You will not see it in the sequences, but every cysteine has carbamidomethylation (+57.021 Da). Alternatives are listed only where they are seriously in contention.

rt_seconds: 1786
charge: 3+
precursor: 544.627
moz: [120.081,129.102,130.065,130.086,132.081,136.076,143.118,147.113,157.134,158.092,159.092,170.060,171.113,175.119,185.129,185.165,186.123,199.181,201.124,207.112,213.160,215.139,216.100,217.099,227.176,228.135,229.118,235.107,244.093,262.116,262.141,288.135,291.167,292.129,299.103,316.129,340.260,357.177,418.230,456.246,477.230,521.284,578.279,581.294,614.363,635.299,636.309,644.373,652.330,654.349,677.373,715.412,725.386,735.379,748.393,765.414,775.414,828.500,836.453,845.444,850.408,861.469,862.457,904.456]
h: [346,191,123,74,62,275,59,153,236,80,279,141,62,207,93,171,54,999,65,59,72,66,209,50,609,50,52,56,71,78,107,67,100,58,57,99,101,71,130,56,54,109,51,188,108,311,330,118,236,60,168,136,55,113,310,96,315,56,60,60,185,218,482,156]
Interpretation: IVNEPTAAALAYGVDK
Est. probability: 0.99
Calculated monoisotopic mass: 1630.8566 Da; Matched intensity: 26%; Backbone bonds with an ion: 11 of 15; Observed mass: 1630.859 Da; Order not shown by the fragments: I1-V2, N3-E4, P5-T6, G13-V14
Fragment annotation: 147.113 (y1), 262.141 (y2), 418.230 (y4), 581.294 (y5), 652.330 (y6), 765.414 (y7), 836.453 (y8), 213.160 (b2), 456.246 (b4), 654.349 (b6), 725.386 (b7), 129.102 (y1-H2O), 130.086 (y1-NH3), 635.299 (y6-NH3), 748.393 (y7-NH3), 185.165 (a2), 292.129 (internal AYG), 136.076 (Imm-Y)

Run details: The digest was prepared with trypsin. MS2 spectra: HCD, acquired on Q Exactive HF.